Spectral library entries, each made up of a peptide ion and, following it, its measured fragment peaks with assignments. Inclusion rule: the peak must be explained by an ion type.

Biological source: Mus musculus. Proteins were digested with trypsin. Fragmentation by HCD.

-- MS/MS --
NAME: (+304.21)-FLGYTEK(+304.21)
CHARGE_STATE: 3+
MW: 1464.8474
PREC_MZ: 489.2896
# m/z (Th)	I	Annotation
136.08	1.00	imm(Y)
622.39	0.99	b3
451.32	0.80	y1
580.36	0.46	y2
785.45	0.39	b4
452.28	0.32	b1
565.37	0.31	b2
681.41	0.28	y3
757.46	0.18	a4
203.10	0.13	int TE-CO
281.68	0.12	y2-H2O++
305.21	0.12	tag ion
562.35	0.10	y2-H2O
231.10	0.08	int TE
483.29	0.08	precursor-H2O+++
868.49	0.07	b5-H2O
424.29	0.07	a1
886.50	0.05	b5
663.40	0.04	y3-H2O
213.09	0.04	int TE-H2O
341.21	0.03	y3++
883.48	0.03	y5-H2O
537.37	0.03	a2
Confidence: confident, 99%

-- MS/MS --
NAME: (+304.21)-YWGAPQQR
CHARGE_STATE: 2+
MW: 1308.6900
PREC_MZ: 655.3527
# m/z (Th)	I	Annotation
842.43	1.00	y7
782.42	0.99	b4
468.28	0.54	b1
528.29	0.43	y4
511.26	0.42	y4-NH3
175.12	0.42	y1
226.12	0.30	int GAP
711.38	0.26	b3
440.28	0.25	a1
754.42	0.23	a4
354.18	0.21	int PQQ
286.15	0.21	y2-NH3
305.21	0.17	tag ion
158.09	0.14	y1-NH3
599.33	0.13	y5
626.36	0.13	a2
1007.53	0.10	b6
646.85	0.10	precursor-NH3++
1135.58	0.09	b7
303.18	0.09	y2
Confidence: confident, 98%

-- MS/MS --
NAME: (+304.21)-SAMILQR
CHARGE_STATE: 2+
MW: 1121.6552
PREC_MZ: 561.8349
# m/z (Th)	I	Annotation
707.41	1.00	b4
175.12	0.93	y1
594.32	0.76	b3
820.49	0.59	b5
286.15	0.28	y2-NH3
948.56	0.24	b6
552.83	0.23	precursor-H2O++
731.42	0.22	y6
463.28	0.17	b2
399.24	0.16	y3-NH3
392.25	0.11	b1
158.09	0.10	y1-NH3
679.41	0.09	a4
Confidence: fairly confident, 85%
Lower-ranked matches: (+304.21)-SAMLLQR	doubtful, 10%

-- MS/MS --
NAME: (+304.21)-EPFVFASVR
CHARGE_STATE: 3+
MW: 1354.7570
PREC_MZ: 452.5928
# m/z (Th)	I	Annotation
120.08	1.00	imm(F)
579.32	0.95	y5
678.38	0.88	b3
434.26	0.66	b1
432.26	0.44	y4
531.31	0.32	b2
361.22	0.23	y3
650.38	0.23	a3
777.45	0.20	b4
175.12	0.17	y1
305.21	0.15	tag ion
191.12	0.07	int FA-CO
159.11	0.06	int SV-CO
749.45	0.06	a4
344.19	0.06	y3-NH3
158.09	0.05	y1-NH3
257.16	0.05	y2-NH3
406.26	0.05	a1
219.11	0.04	int FA
274.19	0.03	y2
562.30	0.03	y5-NH3
187.11	0.03	int SV
825.46	0.03	y7
415.23	0.03	y4-NH3
290.17	0.03	y5++
Confidence: confident, 99%

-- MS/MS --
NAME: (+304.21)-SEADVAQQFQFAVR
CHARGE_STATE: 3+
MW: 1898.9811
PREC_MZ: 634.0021
# m/z (Th)	I	Annotation
707.35	1.00	b4
767.42	0.37	y6
806.42	0.35	b5
895.48	0.32	y7
877.46	0.27	b6
1023.54	0.20	y8
620.35	0.18	y5
175.12	0.15	y1
1006.51	0.14	y8-NH3
492.29	0.14	y4
1094.57	0.10	y9
200.10	0.09	int AQ
592.33	0.09	b3
345.22	0.08	y3
521.29	0.08	b2
1005.52	0.08	b7
274.19	0.07	y2
120.08	0.06	imm(F)
276.13	0.05	int QF
1077.55	0.03	y9-NH3
257.12	0.03	int QQ
201.09	0.03	int EA
187.07	0.02	int AD
183.08	0.02	int EA-H2O
392.25	0.02	b1
603.32	0.02	y5-NH3
328.16	0.02	int AQQ
Confidence: confident, 99%